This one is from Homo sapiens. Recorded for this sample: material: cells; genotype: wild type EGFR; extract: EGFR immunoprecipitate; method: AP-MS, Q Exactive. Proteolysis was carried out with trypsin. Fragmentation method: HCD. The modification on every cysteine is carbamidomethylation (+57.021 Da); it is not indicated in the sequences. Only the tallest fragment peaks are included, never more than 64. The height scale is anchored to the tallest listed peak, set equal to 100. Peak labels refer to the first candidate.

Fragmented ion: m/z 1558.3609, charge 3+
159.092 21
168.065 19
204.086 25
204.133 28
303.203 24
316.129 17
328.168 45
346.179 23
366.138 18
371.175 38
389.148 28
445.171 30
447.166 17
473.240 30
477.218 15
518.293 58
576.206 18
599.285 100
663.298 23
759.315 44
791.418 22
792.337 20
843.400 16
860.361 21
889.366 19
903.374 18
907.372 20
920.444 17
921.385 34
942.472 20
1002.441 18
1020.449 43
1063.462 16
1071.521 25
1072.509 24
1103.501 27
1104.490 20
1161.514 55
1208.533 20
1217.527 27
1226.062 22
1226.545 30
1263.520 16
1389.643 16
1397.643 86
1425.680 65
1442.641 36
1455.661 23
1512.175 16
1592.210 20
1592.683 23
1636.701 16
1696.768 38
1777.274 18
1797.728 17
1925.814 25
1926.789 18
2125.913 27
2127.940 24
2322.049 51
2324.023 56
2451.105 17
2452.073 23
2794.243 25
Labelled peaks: y2 (204.133), y3 (303.203), y5 (518.293), y7 (791.418), y8 (920.444), y10 (1208.533), y12 (1442.641), y14 (1636.701), y16 (1925.814), y18 (2125.913), y18^2 (1063.462), y20 (2322.049), y20^2 (1161.514), y21 (2451.105), y21^2 (1226.062), y24 (2794.243), y24^2 (1397.643), y29^2 (1696.768), b3 (346.179), b4 (477.218), b5 (663.298), b6 (792.337), b7 (921.385), b8 (1020.449), y19-NH3^2 (1104.490), y21-NH3^2 (1217.527), b3-H2O (328.168), b7-H2O (903.374), b8-H2O (1002.441), b9-H2O (1103.501), b10-H2O (1263.520), internal WE (316.129), internal CPI (371.175), internal CLD (389.148), internal WEE (445.171), internal MWE (447.166), internal LDPF (473.240), internal PICLD (599.285), W immonium (159.092)
Shortlist:
1. LTMMWEEVTCPICLDPFVEPVSIECGHSFCQECISQVGK | 99%
Modified residues: only the fixed ones
Elemental formula: C201H310N50O64S7
Monoisotopic mass: 4672.0585 Da
Intensity explained: 66%
Protein: E3 ubiquitin-protein ligase TRIM21 (TRIM21, P19474)
Protein's organism: Homo sapiens